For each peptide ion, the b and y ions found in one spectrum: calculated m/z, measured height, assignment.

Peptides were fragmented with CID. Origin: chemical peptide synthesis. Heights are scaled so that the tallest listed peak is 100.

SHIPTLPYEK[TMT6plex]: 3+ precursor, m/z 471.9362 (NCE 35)
253.16(2) = y2 2+
325.19(5) = b6 2+
338.18(3) = b3
373.71(26) = b7 2+
376.28(27) = y1
383.22(100) = y4 2+
435.24(4) = b4
439.76(8) = y5 2+
455.25(62) = b8 2+
490.29(2) = y6 2+
505.32(22) = y2
519.77(30) = b9 2+
536.28(6) = b5
538.81(5) = y7 2+
595.36(2) = y8 2+
649.37(49) = b6
663.88(1) = y9 2+
668.38(9) = y3
765.43(3) = y4
909.48(2) = b8

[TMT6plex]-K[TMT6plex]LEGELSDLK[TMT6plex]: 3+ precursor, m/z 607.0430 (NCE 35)
294.22(7) = b1 2+
350.76(5) = b2 2+
376.28(19) = y1
415.28(39) = b3 2+
443.79(7) = b4 2+
489.36(83) = y2
508.31(98) = b5 2+
564.86(37) = b6 2+
587.43(4) = b1
665.88(100) = b8 2+
691.42(36) = y4
700.51(1) = b2
722.43(15) = b9 2+
804.50(20) = y5
829.55(3) = b3
933.55(2) = y6
990.57(18) = y7
1015.62(4) = b5
1119.61(2) = y8
1128.70(2) = b6
1232.69(3) = y9
1330.76(4) = b8

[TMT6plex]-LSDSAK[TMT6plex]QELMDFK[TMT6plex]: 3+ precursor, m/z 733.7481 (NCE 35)
343.25(8) = b1
376.28(14) = y1
430.29(4) = b2
506.27(3) = y6 2+
523.34(66) = y2
530.82(9) = b6 2+
545.31(43) = b3
570.30(4) = y7 2+
594.85(22) = b7 2+
632.35(5) = b4
638.37(24) = y3
659.37(45) = b8 2+
703.38(11) = b5
715.92(75) = b9 2+
748.93(10) = y8 2+
769.41(14) = y4
781.44(6) = b10 2+
784.45(4) = y9 2+
827.97(70) = y10 2+
838.95(100) = b11 2+
882.50(19) = y5
885.48(6) = y11 2+
912.48(12) = b12 2+
929.00(19) = y12 2+
1011.54(4) = y6
1139.60(2) = y7
1317.74(1) = b8
1676.89(1) = b11